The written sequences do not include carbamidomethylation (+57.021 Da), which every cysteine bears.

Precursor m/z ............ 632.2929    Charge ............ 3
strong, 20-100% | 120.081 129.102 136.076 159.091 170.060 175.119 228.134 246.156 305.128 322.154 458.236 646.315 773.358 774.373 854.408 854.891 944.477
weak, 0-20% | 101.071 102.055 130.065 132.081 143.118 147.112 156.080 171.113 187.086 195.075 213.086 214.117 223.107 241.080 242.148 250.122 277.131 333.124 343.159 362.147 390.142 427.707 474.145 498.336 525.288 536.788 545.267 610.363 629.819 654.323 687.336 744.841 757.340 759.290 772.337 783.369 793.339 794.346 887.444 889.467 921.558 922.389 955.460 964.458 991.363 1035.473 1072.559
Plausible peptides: {"WYGDDADKGIQTSPDAR": "99%"}
Calculated mass: 1893.8493 Da | Mass error: +4.0 ppm | Share of listed intensity explained: 56% | Bonds covered: 13 of 16 | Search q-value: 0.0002 | Residues whose order the peaks leave open: A6-D7, G9-I10, P14-D15
Fragment assignments:
ion	m/z
y(2)	246.156
immonium W	159.091
y(15) 2+	773.358
immonium Y	136.076
a(2)	322.154
y(9)	944.477
y(7)	774.373
y(16) 2+	854.891
y(1)	175.119
y(6)	646.315
y(4)	458.236
internal GI-CO	143.118
y(5)	545.267
immonium Q	101.071
y(13) 2+	687.336
internal GI	171.113
y(14) 2+	744.841
y(12) 2+	629.819
y(10) 2+	536.788
internal PD	213.086
internal IQ	242.148
y(7)-NH3	757.340

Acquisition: The biological material was derived from Marchantia polymorpha. Recorded for this sample: run type: fraction series; material: thallus with rhizoids; pooled conditions: Tak-1, Tak-2, Mpfer-1, Mpmri-1; extract: strong cation exchange fractionation; fraction: SCX fraction 6. For digestion, trypsin was used. Acquired on Q Exactive Plus with HCD.